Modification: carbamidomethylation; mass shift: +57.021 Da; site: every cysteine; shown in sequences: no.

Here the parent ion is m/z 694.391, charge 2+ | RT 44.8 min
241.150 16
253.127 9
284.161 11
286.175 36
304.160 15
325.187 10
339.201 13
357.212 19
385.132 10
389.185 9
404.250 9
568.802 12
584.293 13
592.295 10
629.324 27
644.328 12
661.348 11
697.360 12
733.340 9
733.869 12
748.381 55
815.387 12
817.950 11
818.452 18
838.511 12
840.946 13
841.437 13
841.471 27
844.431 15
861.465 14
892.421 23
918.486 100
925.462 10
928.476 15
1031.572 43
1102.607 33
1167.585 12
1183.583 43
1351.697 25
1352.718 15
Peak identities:
ion	m/z
y4	404.250
y6	661.348
y7	748.381
y8	861.465
y9	918.486
y10	1031.572
y11	1102.607
b3	286.175
b4	357.212
y6-NH3	644.328
y8-NH3	844.431
b4-H2O	339.201
Top hit: TALALGISQELGSK
Chance of being right: 0.99
PTMs: none | Chemical formula: C60H106N16O21 | Calculated monoisotopic mass: 1386.7718 Da | Explained intensity: 46% | Backbone bonds with an ion: 7 of 13 | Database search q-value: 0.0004 | Residues the ladder does not order: T1-L3, Q9-E10, L11-K14

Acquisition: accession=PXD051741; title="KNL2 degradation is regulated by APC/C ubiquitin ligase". Species sampled: Arabidopsis thaliana. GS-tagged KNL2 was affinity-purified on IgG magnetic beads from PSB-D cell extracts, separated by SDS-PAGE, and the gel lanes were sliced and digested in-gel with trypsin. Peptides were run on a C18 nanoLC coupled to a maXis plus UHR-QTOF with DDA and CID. Sample details: extract: IgG bead affinity purification, in-gel tryptic digest. The protein sample was treated with trypsin for digestion. Acquisition instrument: maXis.